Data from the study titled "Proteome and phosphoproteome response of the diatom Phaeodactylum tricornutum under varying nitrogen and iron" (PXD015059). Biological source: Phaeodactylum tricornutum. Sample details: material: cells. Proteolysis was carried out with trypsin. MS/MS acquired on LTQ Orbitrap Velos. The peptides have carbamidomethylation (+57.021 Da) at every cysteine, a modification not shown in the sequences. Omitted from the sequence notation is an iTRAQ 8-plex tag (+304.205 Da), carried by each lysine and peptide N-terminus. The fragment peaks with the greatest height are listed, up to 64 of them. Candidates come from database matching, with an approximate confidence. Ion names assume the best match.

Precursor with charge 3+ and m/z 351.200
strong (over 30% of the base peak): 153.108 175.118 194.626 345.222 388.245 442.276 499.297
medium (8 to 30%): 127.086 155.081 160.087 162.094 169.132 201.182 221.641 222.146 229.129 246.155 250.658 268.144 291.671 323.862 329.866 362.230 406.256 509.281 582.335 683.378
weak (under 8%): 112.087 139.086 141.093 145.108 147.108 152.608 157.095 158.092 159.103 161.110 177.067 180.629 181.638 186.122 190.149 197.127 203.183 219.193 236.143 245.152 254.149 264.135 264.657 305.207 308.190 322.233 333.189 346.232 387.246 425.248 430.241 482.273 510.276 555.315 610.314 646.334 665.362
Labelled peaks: y1 +R at 175.118, y2 +A at 246.155, y3 +V at 345.222, y4 +P at 442.276, y4²⁺ at 221.641, y5 +G at 499.297, y6 +M(ox) at 646.334, b1 +T at 406.256, b3 +M(ox)G at 610.314, y1-NH3 at 158.092, y2-NH3 at 229.129, y4-NH3 at 425.248, y5-NH3 at 482.273, y6-CH4SO at 582.335, parent-CH4SO³⁺ at 329.866, int. GPV at 254.149, imm R-NH3 at 112.087
Candidates:
1. TM(ox)GPVAR [confident]
PTMs: oxidation on M2
Molecular formula: C37[13C]7H78N13[15N]O13S
Monoisotopic mass: 1050.5799 Da
Matched intensity: 40%
Bonds covered: 6 of 6
Species: Phaeodactylum tricornutum
Precursor neutral mass: 1050.578 Da
Order taken from the database: none